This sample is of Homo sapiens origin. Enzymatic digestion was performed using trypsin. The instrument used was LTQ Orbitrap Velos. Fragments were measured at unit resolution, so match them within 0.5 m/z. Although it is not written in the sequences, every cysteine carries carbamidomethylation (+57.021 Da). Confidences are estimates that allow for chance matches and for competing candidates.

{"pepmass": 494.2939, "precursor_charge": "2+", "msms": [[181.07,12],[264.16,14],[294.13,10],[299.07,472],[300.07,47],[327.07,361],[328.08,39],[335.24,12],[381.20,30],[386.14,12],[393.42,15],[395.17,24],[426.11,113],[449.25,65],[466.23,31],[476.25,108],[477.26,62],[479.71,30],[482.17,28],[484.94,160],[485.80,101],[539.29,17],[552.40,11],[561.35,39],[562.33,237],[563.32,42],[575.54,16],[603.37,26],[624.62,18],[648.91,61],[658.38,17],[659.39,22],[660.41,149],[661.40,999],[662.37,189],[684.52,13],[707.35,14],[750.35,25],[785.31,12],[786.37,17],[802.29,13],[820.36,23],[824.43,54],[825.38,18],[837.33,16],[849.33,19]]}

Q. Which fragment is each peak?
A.
m/z 264.16: y2 +LK[Label:2H(4)]
m/z 335.24: y3 +A
m/z 449.25: y4 +N
m/z 562.33: y5 +L
m/z 661.40: y6 +V
m/z 824.43: y7 +Y
m/z 327.07: b2 +YY
m/z 426.11: b3 +V
m/z 820.36: b7-NH3
m/z 299.07: a2
m/z 563.32: y5 M+1
m/z 662.37: y6 M+1
m/z 825.38: y7 M+1

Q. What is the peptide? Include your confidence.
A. YYVLNALK[Label:2H(4)], 99%

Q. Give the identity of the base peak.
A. The ion at m/z 661.40 is y6, corresponding to the last 6 residues (VLNALK), charge 1+.

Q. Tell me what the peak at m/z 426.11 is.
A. The m/z 426.11 peak is b3, meaning the first 3 residues (YYV), charge 1+.

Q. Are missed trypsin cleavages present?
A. No.

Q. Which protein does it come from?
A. Pre-mRNA-processing-splicing factor 8 (PRPF8, Q6P2Q9), residues 453 to 460.